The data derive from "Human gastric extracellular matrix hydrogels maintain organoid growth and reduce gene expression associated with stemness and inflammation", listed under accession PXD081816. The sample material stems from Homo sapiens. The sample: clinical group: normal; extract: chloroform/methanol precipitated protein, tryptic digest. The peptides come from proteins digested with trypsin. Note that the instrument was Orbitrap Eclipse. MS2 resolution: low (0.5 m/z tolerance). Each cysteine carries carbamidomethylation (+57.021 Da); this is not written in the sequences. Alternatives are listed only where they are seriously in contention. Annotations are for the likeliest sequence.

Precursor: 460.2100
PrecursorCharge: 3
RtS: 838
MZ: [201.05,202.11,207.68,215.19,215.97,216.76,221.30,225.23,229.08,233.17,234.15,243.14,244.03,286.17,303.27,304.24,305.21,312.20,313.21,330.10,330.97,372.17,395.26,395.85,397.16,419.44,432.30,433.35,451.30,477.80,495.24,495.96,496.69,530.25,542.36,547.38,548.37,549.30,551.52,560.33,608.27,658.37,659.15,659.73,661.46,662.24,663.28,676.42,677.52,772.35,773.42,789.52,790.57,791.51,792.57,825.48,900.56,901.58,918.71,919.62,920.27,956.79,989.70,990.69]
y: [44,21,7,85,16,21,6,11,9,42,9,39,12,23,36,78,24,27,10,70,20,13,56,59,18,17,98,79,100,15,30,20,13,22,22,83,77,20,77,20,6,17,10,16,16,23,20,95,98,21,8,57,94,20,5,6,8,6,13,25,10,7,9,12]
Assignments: 303.27 y2+ +RK, 432.30 y3+ +E, 216.76 y3++, 547.38 y4+ +D, 676.42 y5+ +E, 789.52 y6+ +L, 395.26 y6++, 989.70 y8+ +AE, 495.24 y8++, 207.68 y3-H2O++, 658.37 y5-H2O+, 900.56 y7-H2O+, 243.14 b2-H2O+, 372.17 b3-H2O+, 233.17 a2+, 901.58 y7-H2O+ 13C
Proposed peptides: {"EMEAELEDERK": 0.90}
PTMs: none
Error: -0.0 ppm
Share of listed intensity explained: 30%
Bonds covered: 6 of 10
Measured neutral mass: 1377.608 Da
Order not shown by the fragments: E1-E3, A4-E5, R10-K11